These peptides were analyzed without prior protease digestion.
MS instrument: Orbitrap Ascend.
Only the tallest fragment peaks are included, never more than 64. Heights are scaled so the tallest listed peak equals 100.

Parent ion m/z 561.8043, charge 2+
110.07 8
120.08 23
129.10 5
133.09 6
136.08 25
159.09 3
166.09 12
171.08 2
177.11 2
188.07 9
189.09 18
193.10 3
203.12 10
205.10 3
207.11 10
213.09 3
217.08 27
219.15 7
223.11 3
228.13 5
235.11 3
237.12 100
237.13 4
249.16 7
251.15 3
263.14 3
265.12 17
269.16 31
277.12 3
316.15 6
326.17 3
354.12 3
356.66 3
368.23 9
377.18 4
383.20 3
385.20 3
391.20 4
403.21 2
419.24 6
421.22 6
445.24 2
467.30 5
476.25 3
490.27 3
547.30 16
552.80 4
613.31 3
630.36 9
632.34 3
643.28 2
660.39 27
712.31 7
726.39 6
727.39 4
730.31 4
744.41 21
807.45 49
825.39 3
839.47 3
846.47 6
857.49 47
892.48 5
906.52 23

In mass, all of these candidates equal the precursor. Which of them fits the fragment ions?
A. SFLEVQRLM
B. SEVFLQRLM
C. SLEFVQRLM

Select B (SEVFLQRLM). Matched b and y ions by option: 4 for A, 8 for B and 3 for C.

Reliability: 0.99
Explained peaks:
* 120.08 = immonium F
* 189.09 = a2
* 217.08 = b2
* 263.14 = y2
* 316.15 = b3
* 419.24 = y3
* 547.30 = y4
* 552.80 = precursor-H2O(2+)
* 660.39 = y5
* 807.45 = y6
* 906.52 = y7
Likely also present: TYLNYVVHL, charge 2, m/z 561.30; its peaks: b2 265.12, y2 269.16, y3 368.23, y4 467.30, y5 630.36, y6 744.41, y7 857.49